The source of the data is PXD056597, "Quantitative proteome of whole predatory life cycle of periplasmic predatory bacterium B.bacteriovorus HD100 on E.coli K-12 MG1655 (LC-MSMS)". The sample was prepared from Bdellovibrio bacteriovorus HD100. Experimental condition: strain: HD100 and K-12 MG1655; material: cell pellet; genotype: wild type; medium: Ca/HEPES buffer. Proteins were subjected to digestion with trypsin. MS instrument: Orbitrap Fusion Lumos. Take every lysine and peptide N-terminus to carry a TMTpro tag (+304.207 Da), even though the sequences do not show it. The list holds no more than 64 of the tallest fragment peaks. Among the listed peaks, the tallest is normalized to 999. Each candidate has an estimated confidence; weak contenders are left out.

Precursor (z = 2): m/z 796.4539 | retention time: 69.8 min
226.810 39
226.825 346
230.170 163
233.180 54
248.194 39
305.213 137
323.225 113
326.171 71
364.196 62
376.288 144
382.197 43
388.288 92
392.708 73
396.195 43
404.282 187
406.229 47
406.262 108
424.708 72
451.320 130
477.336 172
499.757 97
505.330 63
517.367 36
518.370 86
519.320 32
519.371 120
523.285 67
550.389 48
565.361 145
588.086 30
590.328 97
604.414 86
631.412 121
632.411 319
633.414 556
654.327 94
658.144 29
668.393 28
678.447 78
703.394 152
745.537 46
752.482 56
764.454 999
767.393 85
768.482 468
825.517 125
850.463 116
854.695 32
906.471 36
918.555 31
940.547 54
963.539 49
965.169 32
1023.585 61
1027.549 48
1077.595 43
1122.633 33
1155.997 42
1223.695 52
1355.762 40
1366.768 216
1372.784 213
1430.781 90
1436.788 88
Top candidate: TVM(ox)DFLNK
Estimated probability: 0.90
Not ruled out: none
Theoretical neutral mass: 1590.8937 Da; Explained intensity: 34%; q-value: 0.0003; Protein: Peptidyl-dipeptidase (dcp, Q6MII6); Location: 295-302; Taxon: Bdellovibrio bacteriovorus; Measured neutral mass: 1590.893 Da; Stretches of unproven order: none
Ion assignments: whole tag = 305.213, b1 = 406.262, y1 = 451.320, a2 = 477.336, b2 = 505.330, y2 = 565.361, y3 = 678.447, b4-CH4SO = 703.394, parent-CH4SO 2+ = 764.454, b4 = 767.393, y4 = 825.517, b5-CH4SO = 850.463, y5 = 940.547, y6-CH4SO = 1023.585, b6 = 1027.549, b7-CH4SO = 1077.595